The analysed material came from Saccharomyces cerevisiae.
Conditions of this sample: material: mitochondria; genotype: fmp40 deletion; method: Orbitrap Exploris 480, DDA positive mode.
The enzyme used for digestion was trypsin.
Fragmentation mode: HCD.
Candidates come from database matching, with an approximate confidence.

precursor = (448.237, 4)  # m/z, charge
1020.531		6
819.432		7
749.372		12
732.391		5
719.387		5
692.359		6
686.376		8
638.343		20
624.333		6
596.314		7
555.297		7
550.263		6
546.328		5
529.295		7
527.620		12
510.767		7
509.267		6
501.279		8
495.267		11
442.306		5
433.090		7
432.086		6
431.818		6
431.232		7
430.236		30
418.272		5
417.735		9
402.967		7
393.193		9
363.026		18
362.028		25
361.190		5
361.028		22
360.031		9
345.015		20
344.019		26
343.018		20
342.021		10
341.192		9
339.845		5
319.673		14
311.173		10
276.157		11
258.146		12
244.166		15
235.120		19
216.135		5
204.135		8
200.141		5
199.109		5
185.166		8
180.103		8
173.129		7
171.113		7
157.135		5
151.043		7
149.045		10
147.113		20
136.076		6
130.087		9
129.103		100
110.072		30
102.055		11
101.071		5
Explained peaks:
| m/z | ion |
|---|---|
| 102.055 | imm(E) |
| 129.103 | y1-H2O |
| 130.087 | y1-NH3 |
| 147.113 | y1 |
| 244.166 | y2 |
| 339.845 | y10+++ |
| 442.306 | b4 |
| 509.267 | y10++ |
| 686.376 | b6 |
| 732.391 | y7 |
| 819.432 | y8 |
Proposed peptide: KLSIEDSPTSSADSKPK
Assignment confidence: probable
Molecular formula: C75H128N20O30; Calculated monoisotopic mass: 1788.9105 Da; Intensity explained: 26%; Bond coverage: 7 of 16; Protein match: Lon protease homolog, mitochondrial (PIM1, P36775); Location: 840-856; Residues the ladder does not order: K1-I4, E5-D6, P8-T9, S11-K15